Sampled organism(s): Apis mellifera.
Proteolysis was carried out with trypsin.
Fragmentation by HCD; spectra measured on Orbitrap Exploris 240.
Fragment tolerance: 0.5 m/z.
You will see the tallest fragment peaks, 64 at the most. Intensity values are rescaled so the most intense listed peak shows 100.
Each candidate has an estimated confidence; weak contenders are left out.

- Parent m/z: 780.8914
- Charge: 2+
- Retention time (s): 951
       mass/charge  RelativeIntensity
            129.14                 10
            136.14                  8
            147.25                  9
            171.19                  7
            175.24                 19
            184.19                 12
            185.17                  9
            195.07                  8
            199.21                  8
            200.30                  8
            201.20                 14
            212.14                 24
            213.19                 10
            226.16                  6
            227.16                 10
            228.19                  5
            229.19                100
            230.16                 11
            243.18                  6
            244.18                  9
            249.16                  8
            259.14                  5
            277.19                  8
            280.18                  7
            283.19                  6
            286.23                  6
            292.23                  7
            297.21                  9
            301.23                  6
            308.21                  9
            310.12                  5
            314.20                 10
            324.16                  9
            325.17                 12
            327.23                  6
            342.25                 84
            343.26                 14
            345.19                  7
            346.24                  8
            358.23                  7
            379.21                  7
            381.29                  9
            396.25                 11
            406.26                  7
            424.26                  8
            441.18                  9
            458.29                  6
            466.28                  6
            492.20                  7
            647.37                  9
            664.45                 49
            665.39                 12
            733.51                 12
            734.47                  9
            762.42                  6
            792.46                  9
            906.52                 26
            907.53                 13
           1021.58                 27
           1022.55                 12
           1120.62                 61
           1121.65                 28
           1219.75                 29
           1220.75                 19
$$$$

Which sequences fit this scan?
NNLVVDNQPTYQR (99%)

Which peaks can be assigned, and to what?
{"136.14": "Y immonium", "175.24": "y1", "201.20": "a2", "212.14": "b2-17", "229.19": "b2", "286.23": "y2-17", "314.20": "a3", "324.16": "b3-18", "325.17": "b3-17", "342.25": "b3", "424.26": "b4-17", "466.28": "y3", "647.37": "y5-17", "664.45": "y5", "665.39": "y5 M+1", "792.46": "y6", "906.52": "y7", "907.53": "y7 M+1", "1021.58": "y8", "1022.55": "y8 M+1", "1120.62": "y9", "1121.65": "y9 M+1", "1219.75": "y10", "1220.75": "y10 M+1"}